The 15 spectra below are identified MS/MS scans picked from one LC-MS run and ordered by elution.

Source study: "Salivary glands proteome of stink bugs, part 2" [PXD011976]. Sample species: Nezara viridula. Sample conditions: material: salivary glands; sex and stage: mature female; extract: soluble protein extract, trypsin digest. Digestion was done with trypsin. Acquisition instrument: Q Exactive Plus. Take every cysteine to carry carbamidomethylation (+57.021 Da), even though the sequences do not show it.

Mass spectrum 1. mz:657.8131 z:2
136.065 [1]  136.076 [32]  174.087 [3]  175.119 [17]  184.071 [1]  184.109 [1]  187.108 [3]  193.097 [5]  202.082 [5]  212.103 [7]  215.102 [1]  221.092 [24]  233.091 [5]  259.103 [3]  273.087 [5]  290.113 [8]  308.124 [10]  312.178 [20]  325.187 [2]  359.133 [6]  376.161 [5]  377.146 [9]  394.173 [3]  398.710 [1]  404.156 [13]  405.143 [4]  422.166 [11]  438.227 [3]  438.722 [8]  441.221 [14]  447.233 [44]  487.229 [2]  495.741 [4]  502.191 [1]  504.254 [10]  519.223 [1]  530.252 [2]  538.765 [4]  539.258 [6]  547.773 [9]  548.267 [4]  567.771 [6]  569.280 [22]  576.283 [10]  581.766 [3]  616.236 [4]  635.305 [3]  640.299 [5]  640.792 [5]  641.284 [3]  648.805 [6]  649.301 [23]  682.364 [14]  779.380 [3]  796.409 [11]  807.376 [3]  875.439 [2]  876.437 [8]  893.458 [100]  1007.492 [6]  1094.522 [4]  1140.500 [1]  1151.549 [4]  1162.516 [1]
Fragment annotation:
175.119 y1
312.178 y2
441.221 y3
569.280 y4
682.364 y5
796.409 y6
398.710 y6^2+
893.458 y7
447.233 y7^2+
1007.492 y8
504.254 y8^2+
1094.522 y9
547.773 y9^2+
1151.549 y10
576.283 y10^2+
221.092 b2
308.124 b3
422.166 b4
519.223 b5
1140.500 b10
779.380 y6-NH3
875.439 y7-H2O
876.437 y7-NH3
438.227 y7-H2O^2+
438.722 y7-NH3^2+
495.741 y8-NH3^2+
538.765 y9-H2O^2+
539.258 y9-NH3^2+
567.771 y10-NH3^2+
290.113 b3-H2O
404.156 b4-H2O
405.143 b4-NH3
502.191 b5-NH3
616.236 b6-NH3
193.097 a2
394.173 a4
648.805 parent-H2O^2+
649.301 parent-NH3^2+
174.087 internal SN-CO
184.071 internal SN-H2O
184.109 internal NP-CO
202.082 internal SN
212.103 internal NP
259.103 internal GSN
325.187 internal PNL
136.076 immonium Y
Proposed sequence: YGSNPNLQEHR [0.99]
Theoretical neutral mass: 1313.6113 Da | Error: +0.3 ppm | Protein match: Peptidase S1 domain-containing protein (NEZAVI_LOCUS10082, A0A9P0HFB8)

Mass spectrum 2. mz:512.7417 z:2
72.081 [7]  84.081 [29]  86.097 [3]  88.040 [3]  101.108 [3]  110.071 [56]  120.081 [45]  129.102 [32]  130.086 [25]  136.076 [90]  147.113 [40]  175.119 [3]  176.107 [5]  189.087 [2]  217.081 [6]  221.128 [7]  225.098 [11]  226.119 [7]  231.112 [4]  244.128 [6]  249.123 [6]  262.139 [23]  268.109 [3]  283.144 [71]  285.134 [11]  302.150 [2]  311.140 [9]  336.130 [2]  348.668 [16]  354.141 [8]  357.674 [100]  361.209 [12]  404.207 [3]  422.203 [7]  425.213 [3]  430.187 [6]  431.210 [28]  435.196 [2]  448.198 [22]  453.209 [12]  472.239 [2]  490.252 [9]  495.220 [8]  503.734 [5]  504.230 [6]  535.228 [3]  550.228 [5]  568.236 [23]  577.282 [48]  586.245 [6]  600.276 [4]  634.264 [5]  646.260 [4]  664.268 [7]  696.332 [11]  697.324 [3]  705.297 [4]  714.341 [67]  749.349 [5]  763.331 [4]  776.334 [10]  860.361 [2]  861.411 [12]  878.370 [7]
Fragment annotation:
147.113 y1
262.139 y2
361.209 y3
490.252 y4
577.282 y5
714.341 y6
357.674 y6^2+
861.411 y7
431.210 y7^2+
311.140 b2
448.198 b3
535.228 b4
664.268 b5
878.370 b7
129.102 y1-H2O
130.086 y1-NH3
244.128 y2-H2O
472.239 y4-H2O
696.332 y6-H2O
348.668 y6-H2O^2+
422.203 y7-H2O^2+
430.187 b3-H2O
646.260 b5-H2O
860.361 b7-H2O
283.144 a2
503.734 parent-H2O^2+
504.230 parent-NH3^2+
189.087 internal SE-CO
217.081 internal SE
225.098 internal HS
285.134 internal FH
336.130 internal HSE-H2O
354.141 internal HSE
453.209 internal HSEV
72.081 immonium V
84.081 immonium K-NH3
88.040 immonium D
101.108 immonium K
110.071 immonium H
120.081 immonium F
136.076 immonium Y
Proposed sequence: YFHSEVDK [0.99]
Theoretical neutral mass: 1023.4662 Da | Error: +2.6 ppm

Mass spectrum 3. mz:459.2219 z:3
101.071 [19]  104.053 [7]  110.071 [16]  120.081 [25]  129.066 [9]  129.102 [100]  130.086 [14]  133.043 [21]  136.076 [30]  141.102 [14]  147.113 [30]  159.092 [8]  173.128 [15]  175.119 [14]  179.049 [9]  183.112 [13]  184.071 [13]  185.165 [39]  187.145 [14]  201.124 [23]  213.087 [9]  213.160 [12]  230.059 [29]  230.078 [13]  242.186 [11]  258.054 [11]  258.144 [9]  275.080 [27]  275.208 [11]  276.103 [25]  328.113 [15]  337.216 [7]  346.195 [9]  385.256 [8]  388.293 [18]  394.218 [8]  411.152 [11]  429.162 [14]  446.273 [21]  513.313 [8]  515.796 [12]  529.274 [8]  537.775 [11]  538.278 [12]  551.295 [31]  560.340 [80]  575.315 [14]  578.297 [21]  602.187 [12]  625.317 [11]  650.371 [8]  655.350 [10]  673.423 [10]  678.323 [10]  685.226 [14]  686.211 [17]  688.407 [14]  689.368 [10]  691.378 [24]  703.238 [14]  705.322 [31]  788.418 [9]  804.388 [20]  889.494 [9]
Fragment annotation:
147.113 y1
275.208 y2
388.293 y3
560.340 y5
673.423 y6
337.216 y6^2+
889.494 y8
551.295 y10^2+
275.080 b2
602.187 b5
703.238 b6
129.102 y1-H2O
130.086 y1-NH3
258.054 b2-NH3
685.226 b6-H2O
686.211 b6-NH3
133.043 a1
328.113 internal PDD
429.162 internal PDDT
Proposed sequence: CNPDDTIGDLKK [0.99]
Theoretical neutral mass: 1374.6449 Da | Error: -0.8 ppm | Protein match: Ubiquitin-like protein 5 (NEZAVI_LOCUS11034, A0A9P0HI41)

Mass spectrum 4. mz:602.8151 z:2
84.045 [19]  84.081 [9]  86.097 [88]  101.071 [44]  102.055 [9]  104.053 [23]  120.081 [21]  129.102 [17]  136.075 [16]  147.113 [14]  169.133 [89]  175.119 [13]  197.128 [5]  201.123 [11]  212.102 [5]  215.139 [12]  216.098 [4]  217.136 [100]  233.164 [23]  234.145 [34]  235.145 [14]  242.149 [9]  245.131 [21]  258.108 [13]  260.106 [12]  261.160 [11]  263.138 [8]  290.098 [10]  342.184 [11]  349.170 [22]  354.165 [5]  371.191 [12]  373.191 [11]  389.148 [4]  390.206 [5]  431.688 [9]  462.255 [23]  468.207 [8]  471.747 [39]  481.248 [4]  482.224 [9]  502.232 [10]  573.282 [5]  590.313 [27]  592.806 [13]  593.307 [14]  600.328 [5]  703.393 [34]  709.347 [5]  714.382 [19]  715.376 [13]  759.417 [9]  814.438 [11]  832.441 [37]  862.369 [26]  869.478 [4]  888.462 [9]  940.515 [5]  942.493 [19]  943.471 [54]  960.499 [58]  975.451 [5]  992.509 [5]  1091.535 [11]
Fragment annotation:
147.113 y1
234.145 y2
349.170 y3
462.255 y4
590.313 y5
703.393 y6
832.441 y7
960.499 y8
1091.535 y9
245.131 b2
373.191 b3
502.232 b4
129.102 y1-H2O
573.282 y5-NH3
814.438 y7-H2O
942.493 y8-H2O
943.471 y8-NH3
471.747 y8-H2O^2+
217.136 a2
242.149 internal IQ
258.108 internal QE
260.106 internal MQ
371.191 internal QEI
389.148 internal MQE
84.045 immonium E-H2O
84.081 immonium K-NH3
86.097 immonium L/I
101.071 immonium Q
102.055 immonium E
104.053 immonium M
Proposed sequence: LMQEIQLDSK [0.99]
Theoretical neutral mass: 1203.6169 Da | Error: -1.1 ppm | Protein match: Guanine nucleotide-binding protein-like 3 homolog (NEZAVI_LOCUS13660, A0A9P0MV00)

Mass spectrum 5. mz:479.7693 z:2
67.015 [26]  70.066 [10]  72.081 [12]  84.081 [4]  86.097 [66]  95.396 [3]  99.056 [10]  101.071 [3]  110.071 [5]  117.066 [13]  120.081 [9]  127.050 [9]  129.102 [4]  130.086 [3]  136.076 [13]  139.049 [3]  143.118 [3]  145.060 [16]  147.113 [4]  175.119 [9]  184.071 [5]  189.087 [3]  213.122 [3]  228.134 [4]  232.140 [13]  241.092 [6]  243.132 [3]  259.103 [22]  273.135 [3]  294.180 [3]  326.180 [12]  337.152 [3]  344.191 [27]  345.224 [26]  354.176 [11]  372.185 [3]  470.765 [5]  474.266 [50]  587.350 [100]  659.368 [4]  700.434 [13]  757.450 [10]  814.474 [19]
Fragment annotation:
175.119 y1
232.140 y2
345.224 y3
474.266 y4
587.350 y5
294.180 y5^2+
700.434 y6
757.450 y7
814.474 y8
145.060 b2
259.103 b4
372.185 b5
127.050 b2-H2O
184.071 b3-H2O
241.092 b4-H2O
354.176 b5-H2O
117.066 a2
344.191 a5
470.765 parent-H2O^2+
228.134 internal GGI
243.132 internal LE
86.097 immonium L/I
Proposed sequence: GSGGILEIGR [0.99]
Theoretical neutral mass: 957.5243 Da | Error: -0.3 ppm | Protein match: EF-hand domain-containing protein (NEZAVI_LOCUS3468, A0A9P0E2K2)

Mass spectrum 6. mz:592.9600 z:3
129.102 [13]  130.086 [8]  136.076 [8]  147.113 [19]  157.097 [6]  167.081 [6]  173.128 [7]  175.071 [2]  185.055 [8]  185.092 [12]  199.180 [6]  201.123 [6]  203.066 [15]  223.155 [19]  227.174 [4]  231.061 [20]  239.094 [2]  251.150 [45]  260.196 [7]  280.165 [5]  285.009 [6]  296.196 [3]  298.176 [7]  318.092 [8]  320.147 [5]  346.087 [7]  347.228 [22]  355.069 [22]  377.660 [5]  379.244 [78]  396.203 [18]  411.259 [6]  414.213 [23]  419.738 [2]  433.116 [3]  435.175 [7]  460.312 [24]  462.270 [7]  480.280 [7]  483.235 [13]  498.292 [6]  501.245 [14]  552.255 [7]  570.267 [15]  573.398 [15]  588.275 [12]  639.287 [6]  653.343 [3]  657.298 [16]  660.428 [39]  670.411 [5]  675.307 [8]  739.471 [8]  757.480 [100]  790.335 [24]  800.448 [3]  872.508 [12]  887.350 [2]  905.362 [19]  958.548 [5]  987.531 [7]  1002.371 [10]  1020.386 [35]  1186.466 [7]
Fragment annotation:
147.113 y1
260.196 y2
347.228 y3
460.312 y4
573.398 y5
660.428 y6
757.480 y7
379.244 y7^2+
872.508 y8
987.531 y9
251.150 b2
414.213 b3
501.245 b4
588.275 b5
675.307 b6
790.335 b7
905.362 b8
1020.386 b9
129.102 y1-H2O
130.086 y1-NH3
739.471 y7-H2O
396.203 b3-H2O
483.235 b4-H2O
570.267 b5-H2O
657.298 b6-H2O
887.350 b8-H2O
1002.371 b9-H2O
1186.466 b11-H2O
223.155 a2
157.097 internal PS-CO
167.081 internal PS-H2O
173.128 internal SI-CO
175.071 internal SS
185.055 internal SD-H2O
185.092 internal PS
199.180 internal IL-CO
201.123 internal SI
203.066 internal SD
227.174 internal IL
231.061 internal DD
280.165 internal PSI-H2O
298.176 internal PSI
318.092 internal SDD
346.087 internal DDD
411.259 internal PSIL
433.116 internal SDDD
498.292 internal PSILS
136.076 immonium Y
Proposed sequence: HLYSSSDDDPSILSIK [0.99]
Theoretical neutral mass: 1775.8578 Da | Error: +0.2 ppm | Protein match: Vitellogenin domain-containing protein (NEZAVI_LOCUS15020, A0A9P0HSY0)

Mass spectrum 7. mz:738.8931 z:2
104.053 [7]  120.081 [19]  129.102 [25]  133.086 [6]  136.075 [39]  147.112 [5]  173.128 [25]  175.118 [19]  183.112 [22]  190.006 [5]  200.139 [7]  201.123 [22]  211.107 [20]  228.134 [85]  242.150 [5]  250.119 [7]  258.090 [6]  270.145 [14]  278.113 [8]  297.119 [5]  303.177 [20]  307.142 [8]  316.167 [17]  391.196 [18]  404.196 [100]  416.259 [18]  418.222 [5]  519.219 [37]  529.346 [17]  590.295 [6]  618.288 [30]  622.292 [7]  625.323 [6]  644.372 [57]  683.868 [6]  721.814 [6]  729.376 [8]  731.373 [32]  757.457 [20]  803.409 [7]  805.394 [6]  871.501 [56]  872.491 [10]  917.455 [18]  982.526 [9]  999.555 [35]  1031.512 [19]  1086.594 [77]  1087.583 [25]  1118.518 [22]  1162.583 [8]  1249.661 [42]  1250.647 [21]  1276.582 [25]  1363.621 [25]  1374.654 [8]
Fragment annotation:
175.118 y1
303.177 y2
416.259 y3
529.346 y4
644.372 y5
757.457 y6
871.501 y7
999.555 y8
1086.594 y9
1249.661 y10
625.323 y10^2+
228.134 b2
391.196 b3
982.526 y8-NH3
211.107 b2-NH3
200.139 a2
242.150 internal LQ
250.119 internal NY-CO
278.113 internal NY
136.075 immonium Y
Proposed sequence: LNYSQNIDLLQR [0.99]
Theoretical neutral mass: 1475.7732 Da | Error: -1.1 ppm | Protein match: ubiquitinyl hydrolase 1 (NEZAVI_LOCUS15261, A0A9P0HT82)

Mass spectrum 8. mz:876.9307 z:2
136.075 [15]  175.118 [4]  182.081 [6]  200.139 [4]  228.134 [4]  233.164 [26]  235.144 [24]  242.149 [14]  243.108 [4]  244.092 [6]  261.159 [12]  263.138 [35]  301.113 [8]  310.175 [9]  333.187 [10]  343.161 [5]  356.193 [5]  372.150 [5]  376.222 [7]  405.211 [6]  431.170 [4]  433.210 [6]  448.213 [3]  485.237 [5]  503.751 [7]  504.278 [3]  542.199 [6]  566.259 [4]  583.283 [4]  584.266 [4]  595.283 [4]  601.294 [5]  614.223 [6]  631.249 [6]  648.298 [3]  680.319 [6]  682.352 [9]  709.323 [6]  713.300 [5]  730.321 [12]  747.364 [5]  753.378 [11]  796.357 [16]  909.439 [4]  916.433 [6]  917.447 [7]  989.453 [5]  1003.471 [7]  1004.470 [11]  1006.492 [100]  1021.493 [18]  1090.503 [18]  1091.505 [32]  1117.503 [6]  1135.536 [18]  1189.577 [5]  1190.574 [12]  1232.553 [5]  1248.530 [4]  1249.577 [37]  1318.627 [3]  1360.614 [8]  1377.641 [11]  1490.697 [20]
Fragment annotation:
175.118 y1
333.187 y3
448.213 y4
595.283 y5
709.323 y6
796.357 y7
909.439 y8
1006.492 y9
503.751 y9^2+
1135.536 y10
1249.577 y11
1377.641 y12
263.138 b2
376.222 b3
504.278 b4
747.364 b6
1232.553 y11-NH3
1360.614 y12-NH3
680.319 y12-H2O^2+
601.294 b5-NH3
235.144 a2
242.149 internal LQ
243.108 internal QN
244.092 internal NE
356.193 internal LQN
372.150 internal QNE
405.211 internal YLQ
485.237 internal LQNE
136.075 immonium Y
Proposed sequence: VYLQNEPLSNFDSAR [0.99]
Theoretical neutral mass: 1751.8479 Da | Error: -0.6 ppm | Protein match: Fatty acyl-CoA reductase (NEZAVI_LOCUS6800, A0A9P0H7G3)

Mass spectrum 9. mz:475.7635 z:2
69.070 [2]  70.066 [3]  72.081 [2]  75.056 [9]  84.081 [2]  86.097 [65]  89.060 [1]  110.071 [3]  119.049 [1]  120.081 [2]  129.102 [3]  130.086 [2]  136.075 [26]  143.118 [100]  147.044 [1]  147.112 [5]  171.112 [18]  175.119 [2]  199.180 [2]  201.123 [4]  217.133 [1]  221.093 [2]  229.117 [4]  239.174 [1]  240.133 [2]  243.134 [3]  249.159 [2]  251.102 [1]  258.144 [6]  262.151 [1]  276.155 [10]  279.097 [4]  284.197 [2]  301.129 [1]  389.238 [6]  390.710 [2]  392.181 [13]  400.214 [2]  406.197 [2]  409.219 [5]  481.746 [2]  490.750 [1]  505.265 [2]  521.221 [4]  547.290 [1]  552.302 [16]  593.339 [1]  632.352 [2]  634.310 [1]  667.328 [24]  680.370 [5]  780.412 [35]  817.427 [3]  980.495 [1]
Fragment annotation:
147.112 y1
276.155 y2
389.238 y3
552.302 y4
667.328 y5
780.412 y6
390.710 y6^2+
171.112 b2
284.197 b3
129.102 y1-H2O
130.086 y1-NH3
258.144 y2-H2O
143.118 a2
201.123 internal ID-CO
229.117 internal ID
243.134 internal LE
251.102 internal DY-CO
279.097 internal DY
392.181 internal IDY
406.197 internal YLE
505.265 internal IIDY
521.221 internal DYLE
84.081 immonium K-NH3
86.097 immonium L/I
136.075 immonium Y
Proposed sequence: GIIDYLEK [0.99]
Theoretical neutral mass: 949.5120 Da | Error: +0.4 ppm | Protein match: Glycine--tRNA ligase (NEZAVI_LOCUS5821, A0A9P0H530)
Another precursor seems to contribute: YGLLYHSSFLAR, charge 3, m/z 476.26; its peaks: y1 175.119, b2 221.093, y5 593.339, y6 680.370, y7 817.427, y8 980.495

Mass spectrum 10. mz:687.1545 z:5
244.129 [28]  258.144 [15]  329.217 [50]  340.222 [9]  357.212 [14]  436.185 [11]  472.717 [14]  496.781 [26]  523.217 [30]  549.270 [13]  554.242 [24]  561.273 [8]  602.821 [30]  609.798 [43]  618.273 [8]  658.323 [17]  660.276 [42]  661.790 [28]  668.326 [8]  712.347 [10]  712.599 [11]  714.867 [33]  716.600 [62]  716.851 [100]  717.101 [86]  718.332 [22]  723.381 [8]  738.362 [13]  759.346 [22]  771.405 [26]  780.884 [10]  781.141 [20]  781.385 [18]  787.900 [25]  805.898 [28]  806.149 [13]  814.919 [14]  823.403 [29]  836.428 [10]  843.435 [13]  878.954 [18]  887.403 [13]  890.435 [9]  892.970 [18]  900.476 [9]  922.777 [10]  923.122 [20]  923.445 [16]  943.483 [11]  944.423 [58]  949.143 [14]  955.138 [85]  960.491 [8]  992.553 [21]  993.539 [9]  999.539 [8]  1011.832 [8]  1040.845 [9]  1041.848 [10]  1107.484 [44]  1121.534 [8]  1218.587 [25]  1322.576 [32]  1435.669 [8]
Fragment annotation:
436.185 y3
523.217 y4
660.276 y5
759.346 y6
887.403 y7
944.423 y8
472.717 y8^2+
1107.484 y9
554.242 y9^2+
618.273 y10^2+
1322.576 y11
661.790 y11^2+
1435.669 y12
718.332 y12^2+
823.403 y14^2+
549.270 y14^3+
890.435 y22^3+
922.777 y23^3+
955.138 y24^3+
1011.832 y26^3+
1040.845 y27^3+
999.539 b27^3+
258.144 y2-H2O
244.129 internal VSG
357.212 internal VSGL
Proposed sequence: LVVSGLPPHLRPEDFEPLLSQYGQVHSCEK [0.99]
Theoretical neutral mass: 3430.7344 Da | Error: +0.5 ppm | Protein match: IGF-II mRNA-binding protein (NEZAVI_LOCUS5128, A0A9P0H3Q6)

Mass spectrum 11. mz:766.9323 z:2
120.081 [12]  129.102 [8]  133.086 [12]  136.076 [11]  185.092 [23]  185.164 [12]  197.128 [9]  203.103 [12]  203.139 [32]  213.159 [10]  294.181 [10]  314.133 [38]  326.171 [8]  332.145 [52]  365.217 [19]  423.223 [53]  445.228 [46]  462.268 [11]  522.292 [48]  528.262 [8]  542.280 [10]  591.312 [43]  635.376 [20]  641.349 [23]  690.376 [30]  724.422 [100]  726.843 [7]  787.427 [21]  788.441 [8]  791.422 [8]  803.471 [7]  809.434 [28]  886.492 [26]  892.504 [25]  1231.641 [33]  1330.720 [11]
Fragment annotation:
203.139 y2
724.422 y7
892.504 y9
203.103 b2
332.145 b3
445.228 b4
542.280 b5
641.349 b6
809.434 b8
1231.641 b12
1330.720 b13
185.092 b2-H2O
314.133 b3-H2O
791.422 b8-H2O
185.164 internal VI-CO
197.128 internal PV
213.159 internal VI
294.181 internal PVP
326.171 internal PVE
365.217 internal PVPA
423.223 internal PPVE
462.268 internal PVPAP
522.292 internal PPVEV
591.312 internal PAPPVE
635.376 internal PPVEVI
Proposed sequence: TTELPVPAPPVEVIA [0.99]
Theoretical neutral mass: 1531.8498 Da | Error: +0.2 ppm | Protein match: 40S ribosomal protein S19 (NEZAVI_LOCUS10062, A0A9P0MMJ7)

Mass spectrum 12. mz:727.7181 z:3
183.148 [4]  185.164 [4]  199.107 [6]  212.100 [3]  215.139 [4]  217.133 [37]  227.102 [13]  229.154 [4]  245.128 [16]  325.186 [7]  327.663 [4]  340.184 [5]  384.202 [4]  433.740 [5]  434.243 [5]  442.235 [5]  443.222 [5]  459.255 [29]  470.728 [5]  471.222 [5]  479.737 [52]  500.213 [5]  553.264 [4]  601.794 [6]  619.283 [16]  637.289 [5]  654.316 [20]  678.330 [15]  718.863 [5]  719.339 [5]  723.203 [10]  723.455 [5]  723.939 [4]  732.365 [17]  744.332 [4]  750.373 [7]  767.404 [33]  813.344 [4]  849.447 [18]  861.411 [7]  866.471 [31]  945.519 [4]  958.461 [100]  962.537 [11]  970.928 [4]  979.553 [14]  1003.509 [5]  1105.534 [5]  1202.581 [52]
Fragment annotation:
459.255 y4
619.283 y5
732.365 y6
861.411 y7
958.461 y8
479.737 y8^2+
1105.534 y9
553.264 y9^2+
1202.581 y10
601.794 y10^2+
215.139 b2
443.222 b4
654.316 b6
767.404 b7
866.471 b8
979.553 b9
470.728 y8-H2O^2+
471.222 y8-NH3^2+
637.289 b6-NH3
750.373 b7-NH3
849.447 b8-NH3
962.537 b9-NH3
199.107 internal PT
212.100 internal NP
217.133 internal PF-CO
227.102 internal PE
245.128 internal PF
325.186 internal PNI
340.184 internal PEL
500.213 internal PELC
744.332 internal PFPELC
Proposed sequence: LTNNPNIVLPFPELCPTNK [0.99]
Theoretical neutral mass: 2180.1300 Da | Error: +1.1 ppm | Protein match: SET domain-containing protein (NEZAVI_LOCUS8104, A0A9P0MMF7)

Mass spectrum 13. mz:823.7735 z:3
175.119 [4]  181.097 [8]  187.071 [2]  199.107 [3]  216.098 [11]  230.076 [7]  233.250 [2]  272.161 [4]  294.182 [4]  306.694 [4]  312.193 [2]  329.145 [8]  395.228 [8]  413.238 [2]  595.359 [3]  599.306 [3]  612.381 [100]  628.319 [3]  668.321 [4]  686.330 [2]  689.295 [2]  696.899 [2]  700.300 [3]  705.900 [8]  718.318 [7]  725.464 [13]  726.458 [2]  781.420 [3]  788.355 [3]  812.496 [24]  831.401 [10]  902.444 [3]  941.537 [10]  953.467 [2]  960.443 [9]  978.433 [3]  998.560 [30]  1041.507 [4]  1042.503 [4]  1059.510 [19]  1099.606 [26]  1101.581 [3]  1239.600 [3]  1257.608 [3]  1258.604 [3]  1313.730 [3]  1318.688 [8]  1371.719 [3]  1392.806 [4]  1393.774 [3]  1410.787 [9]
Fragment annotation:
175.119 y1
612.381 y5
306.694 y5^2+
725.464 y6
812.496 y7
941.537 y8
998.560 y9
1099.606 y10
1313.730 y12
1410.787 y13
705.900 y13^2+
272.161 b3
718.318 b7
831.401 b8
960.443 b9
1059.510 b10
1257.608 b12
595.359 y5-NH3
1393.774 y13-NH3
696.899 y13-H2O^2+
700.300 b7-H2O
1041.507 b10-H2O
1239.600 b12-H2O
181.097 internal PT-H2O
187.071 internal GE
199.107 internal PT
294.182 internal PTL-H2O
312.193 internal PTL
413.238 internal PTLT
599.306 internal PTLTGE
1042.503 b10-H2O isotope
1258.604 b12 isotope
Proposed sequence: SALCGTQIEVPTLTGESIPLNLR [0.99]
Theoretical neutral mass: 2468.2945 Da | Error: +1.7 ppm | Protein match: J domain-containing protein (NEZAVI_LOCUS4240, A0A9P0EEF2)

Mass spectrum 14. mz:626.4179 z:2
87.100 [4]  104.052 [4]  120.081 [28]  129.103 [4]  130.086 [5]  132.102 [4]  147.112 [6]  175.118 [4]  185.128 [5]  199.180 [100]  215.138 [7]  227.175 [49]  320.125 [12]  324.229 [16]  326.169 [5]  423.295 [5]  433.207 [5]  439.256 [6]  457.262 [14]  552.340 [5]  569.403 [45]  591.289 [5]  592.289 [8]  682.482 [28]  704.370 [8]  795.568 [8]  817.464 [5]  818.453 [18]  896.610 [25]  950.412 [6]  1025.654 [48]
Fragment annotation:
147.112 y1
569.403 y5
682.482 y6
795.568 y7
896.610 y8
1025.654 y9
227.175 b2
457.262 b4
129.103 y1-H2O
130.086 y1-NH3
439.256 b4-H2O
552.340 b5-H2O
199.180 a2
215.138 internal TI
324.229 internal IIP
423.295 internal PILV
Proposed sequence: IIETIIPILVK [0.99]
Theoretical neutral mass: 1250.8214 Da | Error: -0.1 ppm | Protein match: HEAT repeat-containing protein 1 (NEZAVI_LOCUS5637, A0A9P0H440)

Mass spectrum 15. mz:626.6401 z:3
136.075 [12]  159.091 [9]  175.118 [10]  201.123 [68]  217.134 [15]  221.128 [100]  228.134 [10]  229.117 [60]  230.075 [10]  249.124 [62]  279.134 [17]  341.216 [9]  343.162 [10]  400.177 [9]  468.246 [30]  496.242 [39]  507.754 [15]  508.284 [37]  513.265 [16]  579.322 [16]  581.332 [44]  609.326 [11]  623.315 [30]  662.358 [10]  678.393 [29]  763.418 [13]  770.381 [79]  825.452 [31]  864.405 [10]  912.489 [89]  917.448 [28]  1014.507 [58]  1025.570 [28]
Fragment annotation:
175.118 y1
508.284 y4
623.315 y5
770.381 y6
917.448 y7
1014.507 y8
507.754 y8^2+
249.124 b2
864.405 b8
221.128 a2
Proposed sequence: TFITTDANPFFDSFVR [0.90]
Theoretical neutral mass: 1876.8996 Da | Error: -0.6 ppm | Protein match: leucine--tRNA ligase (NEZAVI_LOCUS14433, A0A9P0HPD2)